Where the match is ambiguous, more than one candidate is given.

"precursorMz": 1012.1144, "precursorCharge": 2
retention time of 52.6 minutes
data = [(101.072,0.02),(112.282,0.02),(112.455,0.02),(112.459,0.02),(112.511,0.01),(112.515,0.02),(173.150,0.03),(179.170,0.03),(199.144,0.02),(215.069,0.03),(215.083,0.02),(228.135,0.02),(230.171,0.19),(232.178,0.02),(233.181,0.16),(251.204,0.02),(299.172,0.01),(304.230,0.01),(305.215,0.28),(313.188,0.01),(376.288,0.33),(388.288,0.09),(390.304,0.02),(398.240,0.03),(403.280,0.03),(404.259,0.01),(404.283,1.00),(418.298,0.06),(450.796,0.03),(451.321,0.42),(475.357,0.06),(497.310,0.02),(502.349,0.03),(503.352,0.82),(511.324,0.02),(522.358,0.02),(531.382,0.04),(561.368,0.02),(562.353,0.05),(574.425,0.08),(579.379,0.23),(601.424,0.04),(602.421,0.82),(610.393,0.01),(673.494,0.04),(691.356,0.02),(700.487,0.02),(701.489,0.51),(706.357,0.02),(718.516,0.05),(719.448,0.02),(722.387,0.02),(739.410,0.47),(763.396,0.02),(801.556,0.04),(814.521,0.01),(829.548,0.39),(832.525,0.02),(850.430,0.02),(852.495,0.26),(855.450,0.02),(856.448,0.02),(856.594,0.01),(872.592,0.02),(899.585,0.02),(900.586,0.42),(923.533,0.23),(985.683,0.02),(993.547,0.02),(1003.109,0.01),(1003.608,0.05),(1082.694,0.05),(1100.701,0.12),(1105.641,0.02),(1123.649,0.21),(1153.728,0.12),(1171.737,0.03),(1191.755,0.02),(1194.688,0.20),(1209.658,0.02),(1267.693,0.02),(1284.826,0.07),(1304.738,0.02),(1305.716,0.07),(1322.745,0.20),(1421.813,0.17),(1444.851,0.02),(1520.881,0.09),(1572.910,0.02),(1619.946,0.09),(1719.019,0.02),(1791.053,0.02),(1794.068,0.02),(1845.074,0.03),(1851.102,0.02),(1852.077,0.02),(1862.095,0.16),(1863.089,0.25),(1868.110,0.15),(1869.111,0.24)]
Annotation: y1 +K(tmtpro) (451.321), y2 +Q (579.379), y3 +C(cam) (739.410), y4 +L (852.495), y5 +A (923.533), y7 +IS (1123.649), y8 +A (1194.688), y9 +Q (1322.745), y10 +V (1421.813), y11 +V (1520.881), y12 +V (1619.946), b1 +(tmtpro)-V (404.283), b2 +V (503.352), b3 +V (602.421), b4 +V (701.489), b5 +Q (829.548), b6 +A (900.586), b8 +IS (1100.701), b9 +A (1171.737), b10 +L (1284.826), b11 +C(cam) (1444.851), b12 +Q (1572.910), y2-H2O (561.368), y2-NH3 (562.353), y3-NH3 (722.387), y7-H2O (1105.641), y9-H2O (1304.738), y9-NH3 (1305.716), b8-H2O (1082.694), b9-H2O (1153.728), a1 (376.288), a2 (475.357), a3 (574.425), a4 (673.494), a5 (801.556), a6 (872.592), p-H2O(2+) (1003.109), p-NH3(2+) (1003.608), int(VV) (199.144), int(VQ) (228.135), int(VQA) (299.172), int(QAI) (313.188), int(VVQA) (398.240), immonium Q (101.072), whole tag (305.215)
Ranked matches:
1. (tmtpro)-VVVVQAISALC(cam)QK(tmtpro): very strong
PTMs: a TMTpro tag on the N-terminus, carbamidomethylation on C11 and a TMTpro tag on K13; Elemental formula: C78[13C]14H161N19[15N]4O24S; Monoisotopic mass: 2022.2157 Da; Precursor error: -0.7 ppm; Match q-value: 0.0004; Neutral mass: 2022.214 Da; Order taken from the database: I7-S8

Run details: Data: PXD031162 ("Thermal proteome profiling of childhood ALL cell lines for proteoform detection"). Sample species: Homo sapiens. Experimental condition: material: cells; health: childhood B cell precursor acute lymphoblastic leukemia; extract: soluble protein after heat treatment; fraction: 56. The protease here was trypsin. MS instrument: Q Exactive HF | fragmentation: HCD.